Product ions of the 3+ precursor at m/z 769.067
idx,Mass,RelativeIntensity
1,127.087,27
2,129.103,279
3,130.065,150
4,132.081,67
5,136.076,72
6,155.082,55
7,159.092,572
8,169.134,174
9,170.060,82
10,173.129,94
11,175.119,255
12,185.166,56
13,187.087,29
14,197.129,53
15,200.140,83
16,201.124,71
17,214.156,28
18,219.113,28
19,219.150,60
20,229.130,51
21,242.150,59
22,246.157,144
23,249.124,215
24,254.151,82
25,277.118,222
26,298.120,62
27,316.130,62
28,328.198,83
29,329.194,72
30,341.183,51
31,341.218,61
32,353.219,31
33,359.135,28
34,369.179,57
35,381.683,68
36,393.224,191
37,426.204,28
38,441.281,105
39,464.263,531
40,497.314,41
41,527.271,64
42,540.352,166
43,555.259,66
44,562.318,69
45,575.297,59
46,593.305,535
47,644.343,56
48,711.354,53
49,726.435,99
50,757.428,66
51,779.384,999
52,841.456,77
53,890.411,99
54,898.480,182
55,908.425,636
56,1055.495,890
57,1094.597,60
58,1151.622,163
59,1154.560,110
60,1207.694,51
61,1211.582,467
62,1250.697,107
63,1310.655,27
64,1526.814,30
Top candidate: AKQIVWN(deam)GPVGVFEWEAFAR
Estimated confidence: confident, 99%
PTMs: deamidation on N7; Chemical formula: C110H157N27O28; Calculated monoisotopic mass: 2304.1691 Da; Backbone bonds with an ion: 18 of 19; Species: Homo sapiens; Residues the ladder does not order: A1-K2
Marked peaks: 175.12 y1, 246.16 y2, 393.22 y3, 464.26 y4, 593.31 y5, 779.38 y6, 908.43 y7, 1055.50 y8, 1154.56 y9, 1211.58 y10, 1310.66 y11, 200.14 b2, 328.20 b3, 441.28 b4, 540.35 b5, 726.44 b6, 841.46 b7, 898.48 b8, 1094.60 b10, 1151.62 b11, 1250.70 b12, 1526.81 b14, 229.13 y2-NH3, 575.30 y5-H2O, 381.68 y6-NH3²⁺, 890.41 y7-H2O, 127.09 GP-CO internal, 155.08 GP internal, 169.13 PV-CO internal, 197.13 PV internal, 214.16 QI-CO internal, 219.11 AF internal, 242.15 QI internal, 249.12 FE-CO internal, 254.15 GPV internal, 277.12 FE internal, 298.12 EW-H2O internal, 316.13 EW internal, 341.22 QIV internal, 353.22 PVGV internal, 359.14 WN(deam)G internal, 369.18 N(deam)GPV internal, 159.09 imm(W)

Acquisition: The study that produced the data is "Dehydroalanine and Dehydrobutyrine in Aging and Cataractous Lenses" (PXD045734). Sample: Homo sapiens. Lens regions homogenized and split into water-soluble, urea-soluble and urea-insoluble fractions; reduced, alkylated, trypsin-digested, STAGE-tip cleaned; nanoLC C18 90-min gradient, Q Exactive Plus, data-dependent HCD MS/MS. Sample conditions: material: lens fiber cells; extract: urea-insoluble fraction; lens region: inner nucleus. Enzymatic digestion was performed using trypsin. Fragmentation type: HCD.